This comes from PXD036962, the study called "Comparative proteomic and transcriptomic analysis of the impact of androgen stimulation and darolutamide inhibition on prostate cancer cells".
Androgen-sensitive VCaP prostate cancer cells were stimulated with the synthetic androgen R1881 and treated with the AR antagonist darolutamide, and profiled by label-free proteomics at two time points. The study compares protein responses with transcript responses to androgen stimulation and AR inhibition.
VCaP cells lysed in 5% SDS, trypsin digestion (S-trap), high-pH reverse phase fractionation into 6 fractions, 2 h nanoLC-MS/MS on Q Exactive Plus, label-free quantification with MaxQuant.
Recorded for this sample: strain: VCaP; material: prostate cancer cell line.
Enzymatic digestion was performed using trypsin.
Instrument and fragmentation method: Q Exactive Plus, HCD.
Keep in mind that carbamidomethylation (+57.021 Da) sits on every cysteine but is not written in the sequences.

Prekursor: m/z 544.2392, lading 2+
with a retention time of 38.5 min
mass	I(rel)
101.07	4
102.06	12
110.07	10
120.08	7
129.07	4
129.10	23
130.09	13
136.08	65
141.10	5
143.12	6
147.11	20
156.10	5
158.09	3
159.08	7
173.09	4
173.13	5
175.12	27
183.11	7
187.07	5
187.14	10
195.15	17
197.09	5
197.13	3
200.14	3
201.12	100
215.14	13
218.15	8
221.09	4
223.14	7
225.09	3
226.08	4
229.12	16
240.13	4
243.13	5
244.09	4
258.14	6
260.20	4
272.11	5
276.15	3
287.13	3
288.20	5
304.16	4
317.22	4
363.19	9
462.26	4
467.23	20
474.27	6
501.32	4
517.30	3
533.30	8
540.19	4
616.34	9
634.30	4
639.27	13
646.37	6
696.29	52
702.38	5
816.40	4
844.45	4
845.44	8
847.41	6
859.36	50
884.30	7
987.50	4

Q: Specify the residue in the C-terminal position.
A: R, arginine.

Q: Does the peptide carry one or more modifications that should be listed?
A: No, nothing to report.

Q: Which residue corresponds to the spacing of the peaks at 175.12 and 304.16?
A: A residue mass of 129.04, that of glutamate (E), matches the observed gap of 129.04.

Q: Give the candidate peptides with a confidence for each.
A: DIYGGDYER (99%)

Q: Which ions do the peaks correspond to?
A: 175.12 y1, 304.16 y2, 467.23 y3, 639.27 y5, 696.29 y6, 859.36 y7, 229.12 b2, 158.09 y1-NH3, 287.13 y2-NH3, 201.12 a2, 221.09 YG internal, 102.06 imm(E), 136.08 imm(Y)